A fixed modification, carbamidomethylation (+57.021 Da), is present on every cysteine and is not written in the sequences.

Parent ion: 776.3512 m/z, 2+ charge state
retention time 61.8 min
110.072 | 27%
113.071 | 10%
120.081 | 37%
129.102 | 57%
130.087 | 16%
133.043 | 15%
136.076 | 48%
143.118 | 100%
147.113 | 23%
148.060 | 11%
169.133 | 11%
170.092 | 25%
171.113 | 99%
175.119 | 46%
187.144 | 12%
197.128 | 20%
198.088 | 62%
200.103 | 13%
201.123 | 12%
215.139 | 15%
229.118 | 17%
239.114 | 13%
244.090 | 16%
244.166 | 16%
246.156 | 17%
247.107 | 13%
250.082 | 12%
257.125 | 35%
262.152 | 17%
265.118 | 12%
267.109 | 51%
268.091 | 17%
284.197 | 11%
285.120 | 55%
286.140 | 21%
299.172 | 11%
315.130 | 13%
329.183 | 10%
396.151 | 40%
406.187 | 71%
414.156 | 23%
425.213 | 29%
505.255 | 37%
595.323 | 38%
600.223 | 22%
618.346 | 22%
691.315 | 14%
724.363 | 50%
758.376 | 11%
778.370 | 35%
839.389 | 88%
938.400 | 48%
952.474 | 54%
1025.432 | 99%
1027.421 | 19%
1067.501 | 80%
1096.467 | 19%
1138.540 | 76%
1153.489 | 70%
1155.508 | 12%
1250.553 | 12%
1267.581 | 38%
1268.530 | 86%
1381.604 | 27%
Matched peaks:
| m/z | ion |
|---|---|
| 175.12 | y1 |
| 262.15 | y2 |
| 425.21 | y3 |
| 595.32 | y5 |
| 724.36 | y6 |
| 839.39 | y7 |
| 952.47 | y8 |
| 1067.50 | y9 |
| 1138.54 | y10 |
| 1267.58 | y11 |
| 198.09 | b2 |
| 285.12 | b3 |
| 600.22 | b6 |
| 1250.55 | y11-NH3 |
| 267.11 | b3-H2O |
| 268.09 | b3-NH3 |
| 396.15 | b4-H2O |
| 113.07 | a1 |
| 170.09 | a2 |
| 257.13 | a3 |
| 143.12 | internal-GL-CO |
| 171.11 | internal-GL |
| 201.12 | internal-DI-CO |
| 229.12 | internal-DI |
| 136.08 | immonium Y |
First choice: [Delta:H(2)C(2)]-NGSEADIDEGLYSR (prob. 90%)
Modified residues: an acetaldehyde adduct on the N-terminus; Theoretical neutral mass: 1550.6849 Da; Source protein: Ubiquitin-like modifier-activating enzyme 1 (UBA1, P22314); Location: 44-57; Observed mass: 1550.688 Da; Residues the ladder does not order: N1-G2, G10-L11

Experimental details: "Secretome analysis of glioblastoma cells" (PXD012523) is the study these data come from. The sample under study is from Homo sapiens. Conditions of this sample: strain: LN308 glioblastoma cell line; material: conditioned medium (secretome); medium: serum-free DMEM; extract: ethanol-precipitated proteins, tryptic digest. The protein sample was treated with trypsin for digestion. Recorded with HCD fragmentation (instrument: Q Exactive).